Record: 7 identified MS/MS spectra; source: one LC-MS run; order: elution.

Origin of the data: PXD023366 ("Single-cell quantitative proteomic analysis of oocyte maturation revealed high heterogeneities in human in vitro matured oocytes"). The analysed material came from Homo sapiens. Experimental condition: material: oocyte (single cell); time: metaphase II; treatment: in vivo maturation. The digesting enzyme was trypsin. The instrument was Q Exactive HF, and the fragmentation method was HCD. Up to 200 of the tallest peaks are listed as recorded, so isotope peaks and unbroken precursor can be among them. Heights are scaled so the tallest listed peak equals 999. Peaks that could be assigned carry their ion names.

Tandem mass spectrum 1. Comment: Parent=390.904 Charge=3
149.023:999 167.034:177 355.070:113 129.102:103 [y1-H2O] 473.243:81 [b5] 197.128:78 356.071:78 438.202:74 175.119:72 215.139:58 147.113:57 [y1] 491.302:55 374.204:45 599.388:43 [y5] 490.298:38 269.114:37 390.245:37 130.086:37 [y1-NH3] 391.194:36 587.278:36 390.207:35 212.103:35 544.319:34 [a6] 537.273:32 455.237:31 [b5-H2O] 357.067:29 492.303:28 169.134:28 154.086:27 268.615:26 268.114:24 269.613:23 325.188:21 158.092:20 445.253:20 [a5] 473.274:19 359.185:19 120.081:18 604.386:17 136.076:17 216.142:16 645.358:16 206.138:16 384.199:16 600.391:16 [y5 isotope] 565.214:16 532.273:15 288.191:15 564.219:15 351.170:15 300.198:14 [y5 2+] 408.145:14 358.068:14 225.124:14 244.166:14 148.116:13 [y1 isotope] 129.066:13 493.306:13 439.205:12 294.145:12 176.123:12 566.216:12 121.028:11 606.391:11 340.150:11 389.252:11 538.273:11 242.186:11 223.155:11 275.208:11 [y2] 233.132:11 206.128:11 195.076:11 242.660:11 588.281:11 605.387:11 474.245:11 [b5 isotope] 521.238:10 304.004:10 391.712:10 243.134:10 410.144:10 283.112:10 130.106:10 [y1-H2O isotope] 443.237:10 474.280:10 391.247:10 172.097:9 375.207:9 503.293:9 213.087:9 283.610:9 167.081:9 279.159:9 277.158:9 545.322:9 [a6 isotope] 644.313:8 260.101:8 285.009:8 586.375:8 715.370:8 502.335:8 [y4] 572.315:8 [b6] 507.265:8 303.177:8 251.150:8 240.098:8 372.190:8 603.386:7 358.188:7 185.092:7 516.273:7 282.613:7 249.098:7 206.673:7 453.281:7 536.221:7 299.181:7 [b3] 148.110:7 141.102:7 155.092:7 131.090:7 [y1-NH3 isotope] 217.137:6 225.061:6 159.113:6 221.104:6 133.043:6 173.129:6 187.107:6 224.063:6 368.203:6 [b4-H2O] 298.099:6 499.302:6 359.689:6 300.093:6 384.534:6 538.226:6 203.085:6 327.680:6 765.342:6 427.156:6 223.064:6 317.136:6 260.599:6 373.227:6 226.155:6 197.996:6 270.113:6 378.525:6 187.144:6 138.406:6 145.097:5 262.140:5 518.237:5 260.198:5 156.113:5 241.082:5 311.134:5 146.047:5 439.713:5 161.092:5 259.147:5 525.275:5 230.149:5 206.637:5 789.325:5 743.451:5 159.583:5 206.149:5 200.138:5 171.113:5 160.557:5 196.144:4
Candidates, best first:
#1 RAASSVPNLKK [90%]

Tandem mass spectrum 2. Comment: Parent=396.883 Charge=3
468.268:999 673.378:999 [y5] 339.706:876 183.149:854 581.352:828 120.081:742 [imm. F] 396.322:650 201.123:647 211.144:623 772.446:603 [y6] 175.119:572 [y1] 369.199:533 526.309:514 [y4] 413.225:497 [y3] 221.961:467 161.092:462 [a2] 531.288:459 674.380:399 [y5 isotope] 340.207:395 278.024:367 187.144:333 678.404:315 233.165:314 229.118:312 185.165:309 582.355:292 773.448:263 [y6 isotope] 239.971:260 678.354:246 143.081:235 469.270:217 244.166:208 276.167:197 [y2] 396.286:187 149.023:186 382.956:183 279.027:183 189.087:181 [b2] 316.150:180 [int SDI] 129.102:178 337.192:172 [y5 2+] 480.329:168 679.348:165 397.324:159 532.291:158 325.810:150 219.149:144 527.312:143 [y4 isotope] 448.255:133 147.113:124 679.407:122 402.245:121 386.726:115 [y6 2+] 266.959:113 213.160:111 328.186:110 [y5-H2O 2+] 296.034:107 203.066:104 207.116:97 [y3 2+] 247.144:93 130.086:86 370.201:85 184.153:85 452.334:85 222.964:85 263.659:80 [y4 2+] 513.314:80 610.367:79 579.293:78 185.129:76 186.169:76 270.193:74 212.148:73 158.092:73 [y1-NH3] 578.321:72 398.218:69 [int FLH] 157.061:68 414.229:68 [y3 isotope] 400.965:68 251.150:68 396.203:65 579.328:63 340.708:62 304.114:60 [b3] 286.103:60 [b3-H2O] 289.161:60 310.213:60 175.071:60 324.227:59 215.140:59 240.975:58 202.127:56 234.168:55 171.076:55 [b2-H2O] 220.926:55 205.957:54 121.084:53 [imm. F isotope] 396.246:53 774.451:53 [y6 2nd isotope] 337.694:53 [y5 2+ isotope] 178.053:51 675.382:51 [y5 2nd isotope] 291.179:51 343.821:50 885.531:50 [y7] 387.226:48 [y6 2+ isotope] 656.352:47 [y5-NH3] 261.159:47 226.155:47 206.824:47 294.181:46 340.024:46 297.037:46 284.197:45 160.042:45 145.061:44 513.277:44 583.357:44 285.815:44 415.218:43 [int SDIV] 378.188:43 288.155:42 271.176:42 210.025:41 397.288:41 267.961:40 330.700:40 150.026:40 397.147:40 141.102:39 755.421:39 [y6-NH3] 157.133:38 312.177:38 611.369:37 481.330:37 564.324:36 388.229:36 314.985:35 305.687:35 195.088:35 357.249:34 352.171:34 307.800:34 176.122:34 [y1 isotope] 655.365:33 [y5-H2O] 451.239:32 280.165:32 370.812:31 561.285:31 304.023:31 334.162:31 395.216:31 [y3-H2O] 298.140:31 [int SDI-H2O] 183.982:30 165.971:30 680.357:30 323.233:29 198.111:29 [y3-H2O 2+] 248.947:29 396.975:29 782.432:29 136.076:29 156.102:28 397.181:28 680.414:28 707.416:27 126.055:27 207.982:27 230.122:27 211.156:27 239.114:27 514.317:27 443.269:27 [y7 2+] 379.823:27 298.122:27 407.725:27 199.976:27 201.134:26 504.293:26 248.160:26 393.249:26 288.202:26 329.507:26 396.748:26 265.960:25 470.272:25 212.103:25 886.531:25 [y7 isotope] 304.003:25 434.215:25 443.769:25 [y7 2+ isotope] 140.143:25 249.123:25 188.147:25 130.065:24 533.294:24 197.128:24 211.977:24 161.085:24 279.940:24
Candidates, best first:
#1 TSDIVFLHTR [99%]

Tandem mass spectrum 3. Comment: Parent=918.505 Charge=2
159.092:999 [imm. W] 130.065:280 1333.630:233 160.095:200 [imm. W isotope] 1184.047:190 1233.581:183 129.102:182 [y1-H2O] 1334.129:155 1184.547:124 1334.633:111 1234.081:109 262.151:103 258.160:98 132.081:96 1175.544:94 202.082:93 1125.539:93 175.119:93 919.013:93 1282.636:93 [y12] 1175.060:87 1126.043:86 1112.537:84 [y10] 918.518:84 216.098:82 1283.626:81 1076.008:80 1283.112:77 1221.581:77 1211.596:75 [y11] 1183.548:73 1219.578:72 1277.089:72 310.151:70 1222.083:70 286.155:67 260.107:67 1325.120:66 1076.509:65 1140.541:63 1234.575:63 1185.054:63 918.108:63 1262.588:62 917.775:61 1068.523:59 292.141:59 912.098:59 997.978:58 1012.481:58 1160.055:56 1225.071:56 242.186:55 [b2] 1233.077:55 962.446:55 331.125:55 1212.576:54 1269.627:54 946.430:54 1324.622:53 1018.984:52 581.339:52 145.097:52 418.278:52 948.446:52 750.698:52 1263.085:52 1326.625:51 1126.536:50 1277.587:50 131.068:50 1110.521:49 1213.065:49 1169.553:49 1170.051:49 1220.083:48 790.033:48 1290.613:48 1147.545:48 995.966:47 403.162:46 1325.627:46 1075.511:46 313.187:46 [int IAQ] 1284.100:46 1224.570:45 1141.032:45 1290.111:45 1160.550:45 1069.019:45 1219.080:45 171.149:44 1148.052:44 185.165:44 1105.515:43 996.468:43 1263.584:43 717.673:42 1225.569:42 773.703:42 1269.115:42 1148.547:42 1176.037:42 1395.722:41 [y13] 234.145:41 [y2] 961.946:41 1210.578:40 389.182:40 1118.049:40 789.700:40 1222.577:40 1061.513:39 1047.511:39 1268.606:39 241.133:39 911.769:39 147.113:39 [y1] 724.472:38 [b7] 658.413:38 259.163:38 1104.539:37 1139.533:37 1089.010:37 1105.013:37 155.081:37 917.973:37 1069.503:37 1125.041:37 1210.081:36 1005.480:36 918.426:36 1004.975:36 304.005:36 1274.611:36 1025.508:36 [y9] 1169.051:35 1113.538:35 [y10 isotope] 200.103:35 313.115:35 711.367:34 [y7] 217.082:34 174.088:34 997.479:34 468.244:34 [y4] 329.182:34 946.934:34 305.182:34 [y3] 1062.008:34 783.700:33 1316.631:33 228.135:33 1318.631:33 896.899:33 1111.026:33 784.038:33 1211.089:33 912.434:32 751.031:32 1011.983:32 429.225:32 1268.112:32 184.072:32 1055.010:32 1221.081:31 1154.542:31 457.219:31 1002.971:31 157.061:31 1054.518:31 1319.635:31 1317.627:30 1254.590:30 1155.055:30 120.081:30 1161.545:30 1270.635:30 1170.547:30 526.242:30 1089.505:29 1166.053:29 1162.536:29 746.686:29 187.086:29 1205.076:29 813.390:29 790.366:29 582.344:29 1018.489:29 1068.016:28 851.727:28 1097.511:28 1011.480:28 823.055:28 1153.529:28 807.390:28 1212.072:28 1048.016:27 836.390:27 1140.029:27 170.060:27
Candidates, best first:
#1 KIAQLAVSWQATAYASK [99%]

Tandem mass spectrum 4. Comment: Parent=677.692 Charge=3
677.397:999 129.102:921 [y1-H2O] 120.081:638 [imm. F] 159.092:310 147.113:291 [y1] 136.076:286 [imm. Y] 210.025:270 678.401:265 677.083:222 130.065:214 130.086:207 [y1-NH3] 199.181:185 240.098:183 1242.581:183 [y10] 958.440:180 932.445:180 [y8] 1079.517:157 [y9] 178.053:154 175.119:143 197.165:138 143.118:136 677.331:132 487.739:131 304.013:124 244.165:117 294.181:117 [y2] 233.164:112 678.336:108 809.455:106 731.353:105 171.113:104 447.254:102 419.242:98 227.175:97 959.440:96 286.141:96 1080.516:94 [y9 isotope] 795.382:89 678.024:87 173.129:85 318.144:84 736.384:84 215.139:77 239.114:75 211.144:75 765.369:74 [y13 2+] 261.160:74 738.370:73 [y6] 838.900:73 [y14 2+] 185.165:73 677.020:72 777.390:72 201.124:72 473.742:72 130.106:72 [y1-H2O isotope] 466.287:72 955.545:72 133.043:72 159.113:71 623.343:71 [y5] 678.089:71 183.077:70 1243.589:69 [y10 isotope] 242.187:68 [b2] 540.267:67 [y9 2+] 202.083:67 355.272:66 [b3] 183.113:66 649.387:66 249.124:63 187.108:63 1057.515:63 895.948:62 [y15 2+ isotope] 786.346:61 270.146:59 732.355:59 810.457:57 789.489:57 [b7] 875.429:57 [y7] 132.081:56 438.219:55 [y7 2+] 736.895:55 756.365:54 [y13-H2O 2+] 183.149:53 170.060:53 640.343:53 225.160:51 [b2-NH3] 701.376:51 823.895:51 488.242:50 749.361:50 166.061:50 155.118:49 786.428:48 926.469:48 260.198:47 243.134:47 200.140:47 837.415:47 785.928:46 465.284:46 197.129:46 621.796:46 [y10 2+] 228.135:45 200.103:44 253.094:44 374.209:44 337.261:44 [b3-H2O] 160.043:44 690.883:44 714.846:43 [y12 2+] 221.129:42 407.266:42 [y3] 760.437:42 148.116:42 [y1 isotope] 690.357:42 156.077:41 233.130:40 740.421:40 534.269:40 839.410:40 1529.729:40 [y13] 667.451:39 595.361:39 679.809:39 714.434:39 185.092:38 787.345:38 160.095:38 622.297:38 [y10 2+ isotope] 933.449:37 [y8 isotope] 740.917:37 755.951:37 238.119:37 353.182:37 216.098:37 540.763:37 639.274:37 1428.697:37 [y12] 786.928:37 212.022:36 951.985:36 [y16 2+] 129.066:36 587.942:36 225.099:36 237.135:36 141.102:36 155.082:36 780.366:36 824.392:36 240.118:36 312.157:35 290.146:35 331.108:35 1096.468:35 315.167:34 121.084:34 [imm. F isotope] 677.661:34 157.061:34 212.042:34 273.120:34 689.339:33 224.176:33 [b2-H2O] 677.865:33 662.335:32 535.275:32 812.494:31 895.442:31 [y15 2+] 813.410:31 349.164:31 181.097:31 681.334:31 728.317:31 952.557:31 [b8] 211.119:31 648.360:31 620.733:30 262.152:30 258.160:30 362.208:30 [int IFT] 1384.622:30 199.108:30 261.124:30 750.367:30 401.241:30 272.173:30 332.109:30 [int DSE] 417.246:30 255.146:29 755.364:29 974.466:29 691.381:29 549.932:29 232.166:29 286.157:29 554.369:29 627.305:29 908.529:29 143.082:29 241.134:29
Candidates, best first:
#1 KLIFTSVYFGHDSELFK [99%]

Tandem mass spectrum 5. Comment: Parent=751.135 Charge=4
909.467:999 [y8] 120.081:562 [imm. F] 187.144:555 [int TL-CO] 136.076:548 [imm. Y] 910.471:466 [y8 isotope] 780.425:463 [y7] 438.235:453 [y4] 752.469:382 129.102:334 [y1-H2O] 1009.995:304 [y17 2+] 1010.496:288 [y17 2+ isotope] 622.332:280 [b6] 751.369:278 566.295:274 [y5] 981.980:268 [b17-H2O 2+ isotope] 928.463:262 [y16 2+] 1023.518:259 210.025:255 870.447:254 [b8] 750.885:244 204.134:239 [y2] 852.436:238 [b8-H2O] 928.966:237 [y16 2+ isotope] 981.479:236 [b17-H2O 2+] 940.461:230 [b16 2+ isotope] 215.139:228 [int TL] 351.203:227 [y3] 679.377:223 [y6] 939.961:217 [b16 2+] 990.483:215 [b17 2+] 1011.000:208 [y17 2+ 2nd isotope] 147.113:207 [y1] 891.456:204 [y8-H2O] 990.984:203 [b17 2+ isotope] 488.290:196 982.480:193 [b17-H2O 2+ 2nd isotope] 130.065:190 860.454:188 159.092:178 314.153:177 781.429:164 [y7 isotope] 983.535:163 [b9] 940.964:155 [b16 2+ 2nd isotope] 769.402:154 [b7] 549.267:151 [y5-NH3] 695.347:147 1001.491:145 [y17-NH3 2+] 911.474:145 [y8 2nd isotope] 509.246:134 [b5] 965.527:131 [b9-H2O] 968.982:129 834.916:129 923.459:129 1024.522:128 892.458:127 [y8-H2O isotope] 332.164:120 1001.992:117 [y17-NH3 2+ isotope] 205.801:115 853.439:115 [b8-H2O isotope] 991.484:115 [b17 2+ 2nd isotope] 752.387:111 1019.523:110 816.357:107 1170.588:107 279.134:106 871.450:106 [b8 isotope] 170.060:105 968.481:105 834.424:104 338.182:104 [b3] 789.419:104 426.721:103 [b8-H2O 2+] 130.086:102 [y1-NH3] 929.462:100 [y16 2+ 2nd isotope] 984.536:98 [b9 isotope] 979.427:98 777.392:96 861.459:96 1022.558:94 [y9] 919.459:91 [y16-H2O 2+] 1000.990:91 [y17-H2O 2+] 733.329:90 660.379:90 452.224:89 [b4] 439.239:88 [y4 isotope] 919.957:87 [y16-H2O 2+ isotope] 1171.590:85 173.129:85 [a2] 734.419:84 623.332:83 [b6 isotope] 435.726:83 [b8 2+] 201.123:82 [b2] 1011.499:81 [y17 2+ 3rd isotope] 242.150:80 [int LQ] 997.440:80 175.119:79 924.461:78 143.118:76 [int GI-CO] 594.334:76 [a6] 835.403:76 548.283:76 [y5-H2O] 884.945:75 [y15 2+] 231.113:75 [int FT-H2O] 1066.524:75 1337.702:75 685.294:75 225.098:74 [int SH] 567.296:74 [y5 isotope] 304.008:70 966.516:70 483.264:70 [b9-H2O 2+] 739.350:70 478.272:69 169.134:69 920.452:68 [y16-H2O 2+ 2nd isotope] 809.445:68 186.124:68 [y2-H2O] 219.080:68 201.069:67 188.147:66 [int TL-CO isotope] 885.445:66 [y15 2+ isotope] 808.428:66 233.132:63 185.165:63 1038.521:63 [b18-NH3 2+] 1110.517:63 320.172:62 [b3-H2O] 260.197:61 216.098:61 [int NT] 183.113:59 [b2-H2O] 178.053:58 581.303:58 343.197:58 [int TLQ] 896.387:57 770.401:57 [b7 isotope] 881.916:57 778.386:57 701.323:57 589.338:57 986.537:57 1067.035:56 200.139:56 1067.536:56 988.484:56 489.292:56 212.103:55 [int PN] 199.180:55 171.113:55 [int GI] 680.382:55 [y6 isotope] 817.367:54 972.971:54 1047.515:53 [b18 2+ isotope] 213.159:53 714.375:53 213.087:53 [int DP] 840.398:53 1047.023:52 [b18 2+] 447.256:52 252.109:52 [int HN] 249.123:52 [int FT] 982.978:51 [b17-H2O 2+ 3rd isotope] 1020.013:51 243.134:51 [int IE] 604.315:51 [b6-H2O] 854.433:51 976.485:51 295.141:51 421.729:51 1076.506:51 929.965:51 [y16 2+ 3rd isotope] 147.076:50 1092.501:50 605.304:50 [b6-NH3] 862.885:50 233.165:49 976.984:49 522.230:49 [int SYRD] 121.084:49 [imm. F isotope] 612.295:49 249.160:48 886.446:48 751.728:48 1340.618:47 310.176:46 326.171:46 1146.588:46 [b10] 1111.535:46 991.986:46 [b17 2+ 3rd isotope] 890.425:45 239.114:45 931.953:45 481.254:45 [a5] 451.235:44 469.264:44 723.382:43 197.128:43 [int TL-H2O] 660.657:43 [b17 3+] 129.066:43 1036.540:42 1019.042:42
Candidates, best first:
#1 LSHNGIFTLYSYRDPNTIETLQSFGK [99%]

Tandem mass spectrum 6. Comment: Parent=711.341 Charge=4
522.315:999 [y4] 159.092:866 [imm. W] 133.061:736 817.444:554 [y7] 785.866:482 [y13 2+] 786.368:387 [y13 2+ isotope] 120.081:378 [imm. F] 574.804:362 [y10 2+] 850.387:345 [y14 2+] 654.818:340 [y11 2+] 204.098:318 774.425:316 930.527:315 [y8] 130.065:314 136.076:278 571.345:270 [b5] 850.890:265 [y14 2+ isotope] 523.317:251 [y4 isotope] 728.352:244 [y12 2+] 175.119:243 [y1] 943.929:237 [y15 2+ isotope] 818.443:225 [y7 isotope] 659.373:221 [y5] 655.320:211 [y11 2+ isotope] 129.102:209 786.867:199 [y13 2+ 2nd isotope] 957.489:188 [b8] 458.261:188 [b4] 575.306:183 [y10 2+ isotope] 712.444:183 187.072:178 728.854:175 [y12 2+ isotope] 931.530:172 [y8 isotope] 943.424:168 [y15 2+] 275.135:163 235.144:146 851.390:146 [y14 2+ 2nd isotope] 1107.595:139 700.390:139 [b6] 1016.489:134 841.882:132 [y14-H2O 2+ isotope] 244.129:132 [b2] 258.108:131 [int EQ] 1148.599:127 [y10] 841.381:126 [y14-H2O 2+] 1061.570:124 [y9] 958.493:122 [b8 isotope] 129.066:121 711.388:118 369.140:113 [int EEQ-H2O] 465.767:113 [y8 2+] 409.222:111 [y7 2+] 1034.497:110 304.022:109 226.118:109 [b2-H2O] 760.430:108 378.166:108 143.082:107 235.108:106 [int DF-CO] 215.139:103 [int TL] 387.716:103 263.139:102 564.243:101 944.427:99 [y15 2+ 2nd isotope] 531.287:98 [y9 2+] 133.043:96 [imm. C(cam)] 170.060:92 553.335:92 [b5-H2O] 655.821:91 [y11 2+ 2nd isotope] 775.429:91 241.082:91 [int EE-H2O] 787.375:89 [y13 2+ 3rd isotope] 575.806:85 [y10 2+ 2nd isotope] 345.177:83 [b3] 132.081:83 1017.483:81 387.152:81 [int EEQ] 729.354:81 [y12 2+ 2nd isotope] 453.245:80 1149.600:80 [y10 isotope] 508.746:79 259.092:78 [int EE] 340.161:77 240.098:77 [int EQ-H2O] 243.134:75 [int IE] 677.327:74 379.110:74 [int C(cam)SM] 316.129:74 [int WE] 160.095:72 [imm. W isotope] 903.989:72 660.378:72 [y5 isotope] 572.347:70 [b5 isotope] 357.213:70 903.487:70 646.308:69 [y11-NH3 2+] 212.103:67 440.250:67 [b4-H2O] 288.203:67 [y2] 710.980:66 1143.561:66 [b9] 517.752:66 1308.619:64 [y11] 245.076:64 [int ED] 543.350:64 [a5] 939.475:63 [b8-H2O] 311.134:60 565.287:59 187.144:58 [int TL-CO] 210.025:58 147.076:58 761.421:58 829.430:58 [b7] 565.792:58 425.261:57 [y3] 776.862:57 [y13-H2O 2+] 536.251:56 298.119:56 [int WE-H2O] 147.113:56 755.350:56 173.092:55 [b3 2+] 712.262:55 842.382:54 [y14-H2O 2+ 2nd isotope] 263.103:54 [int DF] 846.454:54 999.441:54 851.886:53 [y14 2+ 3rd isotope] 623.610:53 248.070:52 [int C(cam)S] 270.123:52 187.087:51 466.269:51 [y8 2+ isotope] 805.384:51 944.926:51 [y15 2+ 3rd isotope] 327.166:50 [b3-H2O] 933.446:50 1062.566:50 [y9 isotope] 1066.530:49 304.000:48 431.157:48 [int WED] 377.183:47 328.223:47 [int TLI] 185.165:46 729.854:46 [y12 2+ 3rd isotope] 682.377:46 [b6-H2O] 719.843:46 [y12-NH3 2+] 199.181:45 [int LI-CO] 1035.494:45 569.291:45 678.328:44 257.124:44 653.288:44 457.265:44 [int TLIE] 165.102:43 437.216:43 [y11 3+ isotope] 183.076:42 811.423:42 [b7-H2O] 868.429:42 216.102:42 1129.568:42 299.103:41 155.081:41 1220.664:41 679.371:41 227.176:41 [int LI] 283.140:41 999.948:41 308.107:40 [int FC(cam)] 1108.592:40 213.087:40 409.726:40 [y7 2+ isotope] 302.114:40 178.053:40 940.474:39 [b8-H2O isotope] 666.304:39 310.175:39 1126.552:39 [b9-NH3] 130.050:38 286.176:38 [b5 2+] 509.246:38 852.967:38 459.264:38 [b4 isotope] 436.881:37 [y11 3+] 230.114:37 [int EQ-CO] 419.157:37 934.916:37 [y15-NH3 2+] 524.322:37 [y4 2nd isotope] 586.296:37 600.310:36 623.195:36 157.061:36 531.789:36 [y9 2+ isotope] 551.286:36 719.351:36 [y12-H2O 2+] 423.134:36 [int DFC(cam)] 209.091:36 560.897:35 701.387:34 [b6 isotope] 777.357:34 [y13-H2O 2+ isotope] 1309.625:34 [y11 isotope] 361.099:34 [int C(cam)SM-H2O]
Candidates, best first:
#1 DKTLIEEQWEDFC(cam)SMLGTHPHLR [99%]

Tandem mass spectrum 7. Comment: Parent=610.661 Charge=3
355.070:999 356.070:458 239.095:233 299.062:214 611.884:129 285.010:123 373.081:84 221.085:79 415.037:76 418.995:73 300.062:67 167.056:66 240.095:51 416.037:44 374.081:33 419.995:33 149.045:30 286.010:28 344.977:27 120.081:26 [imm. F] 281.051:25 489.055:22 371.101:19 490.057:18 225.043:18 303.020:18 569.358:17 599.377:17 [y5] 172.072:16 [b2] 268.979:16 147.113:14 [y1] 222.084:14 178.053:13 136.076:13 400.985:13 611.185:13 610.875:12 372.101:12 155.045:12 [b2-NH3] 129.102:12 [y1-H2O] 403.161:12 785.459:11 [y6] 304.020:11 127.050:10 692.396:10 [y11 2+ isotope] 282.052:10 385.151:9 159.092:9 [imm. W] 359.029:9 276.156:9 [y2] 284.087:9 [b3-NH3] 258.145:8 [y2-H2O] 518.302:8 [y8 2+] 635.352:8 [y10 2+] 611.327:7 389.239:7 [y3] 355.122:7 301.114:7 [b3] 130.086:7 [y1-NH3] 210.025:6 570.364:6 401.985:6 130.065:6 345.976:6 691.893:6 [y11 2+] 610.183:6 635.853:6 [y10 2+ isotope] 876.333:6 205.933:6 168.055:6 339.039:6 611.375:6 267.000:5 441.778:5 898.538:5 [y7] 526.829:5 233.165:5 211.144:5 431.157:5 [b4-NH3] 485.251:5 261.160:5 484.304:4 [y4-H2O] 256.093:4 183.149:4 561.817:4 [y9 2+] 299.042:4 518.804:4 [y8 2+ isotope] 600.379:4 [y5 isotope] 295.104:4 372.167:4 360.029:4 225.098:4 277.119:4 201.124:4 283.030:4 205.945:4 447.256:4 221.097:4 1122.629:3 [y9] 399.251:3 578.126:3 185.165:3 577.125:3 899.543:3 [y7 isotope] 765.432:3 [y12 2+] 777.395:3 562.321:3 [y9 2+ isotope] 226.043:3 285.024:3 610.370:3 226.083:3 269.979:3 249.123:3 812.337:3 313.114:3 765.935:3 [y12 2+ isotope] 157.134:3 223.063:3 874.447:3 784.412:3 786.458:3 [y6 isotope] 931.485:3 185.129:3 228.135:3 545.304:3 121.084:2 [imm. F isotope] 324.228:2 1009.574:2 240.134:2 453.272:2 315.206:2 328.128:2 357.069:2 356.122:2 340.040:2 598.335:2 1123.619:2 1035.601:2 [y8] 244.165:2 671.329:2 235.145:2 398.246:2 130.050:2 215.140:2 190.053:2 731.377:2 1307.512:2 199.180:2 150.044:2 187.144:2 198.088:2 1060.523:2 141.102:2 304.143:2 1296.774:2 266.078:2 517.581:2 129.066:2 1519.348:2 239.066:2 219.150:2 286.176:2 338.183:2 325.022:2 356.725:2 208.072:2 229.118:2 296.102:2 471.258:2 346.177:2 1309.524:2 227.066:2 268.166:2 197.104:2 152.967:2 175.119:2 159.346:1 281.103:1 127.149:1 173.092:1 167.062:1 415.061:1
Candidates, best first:
#1 GNEFLFSHLWPLIEK [90%]